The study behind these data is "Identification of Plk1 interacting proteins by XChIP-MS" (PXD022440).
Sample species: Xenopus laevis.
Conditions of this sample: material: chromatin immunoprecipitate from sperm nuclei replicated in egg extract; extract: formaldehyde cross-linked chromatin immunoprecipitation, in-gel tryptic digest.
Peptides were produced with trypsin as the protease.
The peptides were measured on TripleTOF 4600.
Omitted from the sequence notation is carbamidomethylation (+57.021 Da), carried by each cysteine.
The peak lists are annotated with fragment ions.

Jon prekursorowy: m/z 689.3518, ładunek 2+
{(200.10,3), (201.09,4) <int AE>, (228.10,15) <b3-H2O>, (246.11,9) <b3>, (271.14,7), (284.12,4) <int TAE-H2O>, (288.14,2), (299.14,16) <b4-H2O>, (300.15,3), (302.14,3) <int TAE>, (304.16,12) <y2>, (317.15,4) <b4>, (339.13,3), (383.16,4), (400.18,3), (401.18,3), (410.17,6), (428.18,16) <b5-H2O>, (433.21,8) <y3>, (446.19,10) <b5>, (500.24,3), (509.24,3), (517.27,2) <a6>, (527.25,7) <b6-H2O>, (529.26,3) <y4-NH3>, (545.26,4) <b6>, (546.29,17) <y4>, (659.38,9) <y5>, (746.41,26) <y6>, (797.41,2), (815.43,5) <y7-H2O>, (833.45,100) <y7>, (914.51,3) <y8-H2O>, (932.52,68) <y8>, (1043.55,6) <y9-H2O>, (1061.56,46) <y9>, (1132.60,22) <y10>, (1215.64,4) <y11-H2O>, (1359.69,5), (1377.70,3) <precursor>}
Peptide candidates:
* SGTAEVSSILEER (0.99)
Molecular formula: C56H96N16O24
Calculated monoisotopic mass: 1376.6783 Da
Matched intensity: 91%
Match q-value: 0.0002